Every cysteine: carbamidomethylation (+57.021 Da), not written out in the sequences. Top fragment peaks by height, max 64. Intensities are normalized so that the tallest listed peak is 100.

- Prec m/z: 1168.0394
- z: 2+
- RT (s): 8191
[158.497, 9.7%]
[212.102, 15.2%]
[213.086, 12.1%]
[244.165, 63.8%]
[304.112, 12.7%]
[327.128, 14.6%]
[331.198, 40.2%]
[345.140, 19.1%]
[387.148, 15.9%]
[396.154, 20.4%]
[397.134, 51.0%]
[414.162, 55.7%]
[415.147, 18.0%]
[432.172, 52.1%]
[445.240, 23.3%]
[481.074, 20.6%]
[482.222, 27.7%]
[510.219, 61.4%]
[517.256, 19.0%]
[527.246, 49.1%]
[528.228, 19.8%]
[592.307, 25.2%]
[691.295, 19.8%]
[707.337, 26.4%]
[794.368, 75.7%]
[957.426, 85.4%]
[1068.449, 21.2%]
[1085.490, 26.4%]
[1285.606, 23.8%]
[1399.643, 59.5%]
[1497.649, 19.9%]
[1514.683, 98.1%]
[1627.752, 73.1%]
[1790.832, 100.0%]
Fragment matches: 1790.832 [y15+] | 1514.683 [y13+] | 957.426 [y8+] | 794.368 [y7+] | 1627.752 [y14+] | 244.165 [y2+] | 1399.643 [y12+] | 414.162 [b4-H2O+] | 432.172 [b4+] | 527.246 [b5-H2O+] | 331.198 [y3+] | 1085.490 [y9+] | 707.337 [y6+] | 592.307 [y5+] | 1285.606 [y11+] | 445.240 [y4+] | 1497.649 [y13-NH3+] | 691.295 [b6-NH3+] | 528.228 [b5-NH3+] | 345.140 [b3+] | 415.147 [b4-NH3+] | 212.102 [b2-H2O+] | 327.128 [b3-H2O+] | 304.112 [int. TDS] | 213.086 [b2-NH3+]
Call: QTDSIYLDNSIQYSDFNSPK
Confidence: high
Modified residues: none; Formula: C102H151N25O38; Matched intensity: 81%; Backbone bonds with an ion: 15 of 19; Protein: Tyrosine porin OpdT (opdT, Q9I0X7); Location: 322-341; Taxon: Pseudomonas aeruginosa; Precursor neutral mass: 2334.064 Da; Residues the ladder does not order: Q1-D3, S10-I11, P19-K20

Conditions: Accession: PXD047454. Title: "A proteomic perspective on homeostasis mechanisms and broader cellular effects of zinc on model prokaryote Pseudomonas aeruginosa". Origin (species): Pseudomonas aeruginosa PAO1. Sample conditions: material: cells; medium: M9 minimal medium; time: 16 h (mid-log phase). Proteins were proteolysed with trypsin. The data come from Q Exactive.